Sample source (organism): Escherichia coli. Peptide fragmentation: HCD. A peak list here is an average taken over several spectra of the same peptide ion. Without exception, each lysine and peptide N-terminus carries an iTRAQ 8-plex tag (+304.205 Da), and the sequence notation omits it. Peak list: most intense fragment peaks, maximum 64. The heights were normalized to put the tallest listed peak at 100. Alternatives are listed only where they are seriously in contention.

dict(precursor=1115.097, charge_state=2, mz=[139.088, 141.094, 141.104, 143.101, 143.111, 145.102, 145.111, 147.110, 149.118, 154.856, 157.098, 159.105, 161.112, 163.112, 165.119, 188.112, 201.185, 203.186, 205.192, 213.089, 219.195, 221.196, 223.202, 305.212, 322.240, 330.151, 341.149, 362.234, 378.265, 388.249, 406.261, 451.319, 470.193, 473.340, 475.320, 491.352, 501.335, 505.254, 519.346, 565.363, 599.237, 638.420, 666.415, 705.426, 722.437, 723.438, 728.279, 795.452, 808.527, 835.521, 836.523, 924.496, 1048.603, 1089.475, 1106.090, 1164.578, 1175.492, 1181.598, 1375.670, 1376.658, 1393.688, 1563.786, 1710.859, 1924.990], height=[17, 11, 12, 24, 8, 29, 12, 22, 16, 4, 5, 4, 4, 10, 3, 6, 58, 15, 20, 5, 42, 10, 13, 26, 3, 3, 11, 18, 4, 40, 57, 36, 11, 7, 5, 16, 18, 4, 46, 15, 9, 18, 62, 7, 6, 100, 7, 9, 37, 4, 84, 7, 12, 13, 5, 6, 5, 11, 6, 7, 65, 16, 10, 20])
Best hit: TLFGIPDQEEETNK, probability 99%
PTMs: only the fixed ones | Elemental formula: C84[13C]14H157N23[15N]2O33 | Matched intensity: 60% | Bonds covered: 11 of 13 | From protein: Cytochrome bd-I ubiquinol oxidase subunit 1 (cydA, P0ABJ9) | Organism: Escherichia coli
Assignments: {"451.319": "y1 +K", "565.363": "y2 +N", "795.452": "y4 +ET", "924.496": "y5 +E", "1181.598": "y7 +QE", "1393.688": "y9 +PD", "1710.859": "y12 +FGI", "406.261": "b1 +T", "519.346": "b2 +L", "666.415": "b3 +F", "723.438": "b4 +G", "836.523": "b5 +I", "1048.603": "b7 +PD", "1563.786": "b11", "1164.578": "y7-NH3", "1375.670": "y9-H2O", "1376.658": "y9-NH3", "501.335": "b2-H2O", "705.426": "b4-H2O", "378.265": "a1", "491.352": "a2", "638.420": "a3", "808.527": "a5", "1106.090": "prec-H2O(2+)", "213.089": "int(PD)", "341.149": "int(PDQ)", "470.193": "int(PDQE)", "599.237": "int(PDQEE)", "728.279": "int(PDQEEE)", "305.212": "whole tag"}